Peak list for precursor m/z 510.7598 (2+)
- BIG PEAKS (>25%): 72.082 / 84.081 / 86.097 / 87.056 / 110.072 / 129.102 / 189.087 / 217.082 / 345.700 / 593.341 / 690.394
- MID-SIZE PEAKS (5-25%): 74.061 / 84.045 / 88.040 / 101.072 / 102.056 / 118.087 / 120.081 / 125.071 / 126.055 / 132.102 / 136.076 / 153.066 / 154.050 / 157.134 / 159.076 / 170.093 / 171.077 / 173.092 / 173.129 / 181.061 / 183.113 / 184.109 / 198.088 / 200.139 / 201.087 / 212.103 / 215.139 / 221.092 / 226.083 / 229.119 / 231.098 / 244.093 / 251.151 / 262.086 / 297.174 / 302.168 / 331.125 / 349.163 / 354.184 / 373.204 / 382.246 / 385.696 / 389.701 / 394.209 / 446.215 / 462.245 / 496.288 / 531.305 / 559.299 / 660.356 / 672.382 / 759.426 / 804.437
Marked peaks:
84.045	immonium E-H2O
86.097	immonium L/I
87.056	immonium N
102.056	immonium E
110.072	immonium H
132.102	y1
184.109	int(NP-CO)
189.087	a2
212.103	int(NP)
217.082	b2
226.083	int(EN-H2O)
244.093	int(EN)
251.151	int(HI)
297.174	y5++
331.125	b3
345.700	y6++
349.163	int(PNH)
382.246	y3
394.209	y7-NH3++
446.215	int(PPNH)
462.245	int(PNHI)
496.288	y4
559.299	int(PPNHI)
593.341	y5
690.394	y6
804.437	y7
Possible peptides:
1) SENPPNHIL, confident, 99%
Mods: none | Formula: C44H69N13O15 | Monoisotopic mass: 1019.5036 Da | Precursor error: +1.4 ppm | Explained intensity: 59% | Protein: U1 small nuclear ribonucleoprotein A (SNRPA, P09012) | Protein positions: 202-210 | Neutral mass: 1019.505 Da | Residues the ladder does not order: S1-E2, H7-I8

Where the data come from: The sample originates from Homo sapiens. HLA-I complexes immunoprecipitated with cross-linked W6/32 antibody from 10^8 cells, C18 desalting, iRT spike-in; Easy-nLC 1200 with 450 mm C18 column, 120 min gradient, Q Exactive HF-X, DDA Top20 and DIA. Sample details: strain: HAP1; material: cultured cells; extract: HLA class I immunopeptides (W6/32 immunoprecipitation). The samples were not digested with a protease. Dissociation method: HCD.